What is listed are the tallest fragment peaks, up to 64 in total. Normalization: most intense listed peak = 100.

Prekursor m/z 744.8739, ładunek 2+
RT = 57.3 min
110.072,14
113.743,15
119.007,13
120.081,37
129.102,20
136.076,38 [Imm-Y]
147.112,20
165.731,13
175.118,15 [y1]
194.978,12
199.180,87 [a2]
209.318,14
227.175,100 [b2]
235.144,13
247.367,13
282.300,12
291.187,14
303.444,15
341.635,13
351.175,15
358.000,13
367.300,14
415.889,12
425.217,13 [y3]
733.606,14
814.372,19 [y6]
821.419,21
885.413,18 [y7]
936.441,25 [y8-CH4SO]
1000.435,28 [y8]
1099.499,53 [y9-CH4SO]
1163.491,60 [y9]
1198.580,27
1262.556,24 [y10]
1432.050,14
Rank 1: LLVYDALEM(+15.99)SYR
Certainty: near certain, 99%
Alternative assignments: -
Calculated mass: 1487.7330 Da
Precursor error: +0.2 ppm
Protein match: Probable adenylyltransferase/sulfurtransferase MoeZ (moeZ, P9WMN7)
Residues the ladder does not order: L7-M9, S10-Y11

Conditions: Species listed for the study: Homo sapiens and Mycobacterium tuberculosis H37Rv. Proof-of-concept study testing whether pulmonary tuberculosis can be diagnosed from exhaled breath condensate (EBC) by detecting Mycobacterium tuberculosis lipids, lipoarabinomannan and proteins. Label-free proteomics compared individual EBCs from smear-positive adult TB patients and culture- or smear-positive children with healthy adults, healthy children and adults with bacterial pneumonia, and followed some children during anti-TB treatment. The sample was digested using trypsin. Data acquired on Q Exactive HF-X.